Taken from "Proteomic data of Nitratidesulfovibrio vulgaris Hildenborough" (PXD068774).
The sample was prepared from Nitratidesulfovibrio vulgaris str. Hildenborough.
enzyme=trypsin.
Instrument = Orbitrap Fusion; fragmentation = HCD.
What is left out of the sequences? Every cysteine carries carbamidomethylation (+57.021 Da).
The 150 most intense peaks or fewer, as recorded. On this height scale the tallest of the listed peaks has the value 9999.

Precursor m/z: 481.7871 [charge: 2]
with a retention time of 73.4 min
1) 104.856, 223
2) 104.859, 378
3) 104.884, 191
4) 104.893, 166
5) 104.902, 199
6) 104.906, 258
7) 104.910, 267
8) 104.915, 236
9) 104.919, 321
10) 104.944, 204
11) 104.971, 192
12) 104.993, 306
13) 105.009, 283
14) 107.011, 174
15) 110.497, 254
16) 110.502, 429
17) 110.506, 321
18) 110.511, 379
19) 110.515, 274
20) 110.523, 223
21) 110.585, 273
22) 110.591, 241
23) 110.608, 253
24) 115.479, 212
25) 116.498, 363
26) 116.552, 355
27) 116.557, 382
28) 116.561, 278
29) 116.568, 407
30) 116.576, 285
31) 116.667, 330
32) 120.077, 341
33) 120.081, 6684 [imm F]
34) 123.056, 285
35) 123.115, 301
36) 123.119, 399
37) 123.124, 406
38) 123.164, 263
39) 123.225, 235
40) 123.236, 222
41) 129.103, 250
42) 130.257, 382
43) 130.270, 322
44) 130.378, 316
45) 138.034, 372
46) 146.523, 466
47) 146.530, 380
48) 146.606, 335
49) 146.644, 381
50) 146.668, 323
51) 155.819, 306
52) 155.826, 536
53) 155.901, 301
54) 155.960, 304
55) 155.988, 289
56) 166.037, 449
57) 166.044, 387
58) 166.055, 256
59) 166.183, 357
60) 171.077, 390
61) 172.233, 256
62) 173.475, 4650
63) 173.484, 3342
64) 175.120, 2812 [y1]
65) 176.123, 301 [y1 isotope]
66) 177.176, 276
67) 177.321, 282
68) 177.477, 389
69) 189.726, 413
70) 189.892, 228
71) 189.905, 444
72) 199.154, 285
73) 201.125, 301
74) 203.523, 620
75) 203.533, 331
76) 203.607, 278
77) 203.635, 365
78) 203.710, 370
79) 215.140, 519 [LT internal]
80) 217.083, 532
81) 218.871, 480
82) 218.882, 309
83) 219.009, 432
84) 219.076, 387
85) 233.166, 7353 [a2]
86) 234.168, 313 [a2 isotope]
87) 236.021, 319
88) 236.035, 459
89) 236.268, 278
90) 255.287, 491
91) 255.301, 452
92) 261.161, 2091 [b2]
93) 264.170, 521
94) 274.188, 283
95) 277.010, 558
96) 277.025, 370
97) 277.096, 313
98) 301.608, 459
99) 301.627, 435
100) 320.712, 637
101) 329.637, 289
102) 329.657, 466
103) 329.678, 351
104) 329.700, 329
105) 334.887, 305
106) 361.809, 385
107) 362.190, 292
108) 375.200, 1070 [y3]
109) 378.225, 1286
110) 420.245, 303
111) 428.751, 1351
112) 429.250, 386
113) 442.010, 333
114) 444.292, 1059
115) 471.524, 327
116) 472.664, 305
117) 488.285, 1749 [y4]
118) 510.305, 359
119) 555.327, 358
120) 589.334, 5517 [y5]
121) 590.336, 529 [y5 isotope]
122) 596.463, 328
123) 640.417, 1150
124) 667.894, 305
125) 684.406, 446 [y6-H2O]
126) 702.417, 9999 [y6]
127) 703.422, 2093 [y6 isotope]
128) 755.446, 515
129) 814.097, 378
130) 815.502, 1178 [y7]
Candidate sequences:
1. FLLTLAER, 99%
PTMs: none; Formula: C45H75N11O12; Calculated mass: 961.5597 Da; Neutral mass: 961.560 Da; Residues the ladder does not order: A6-E7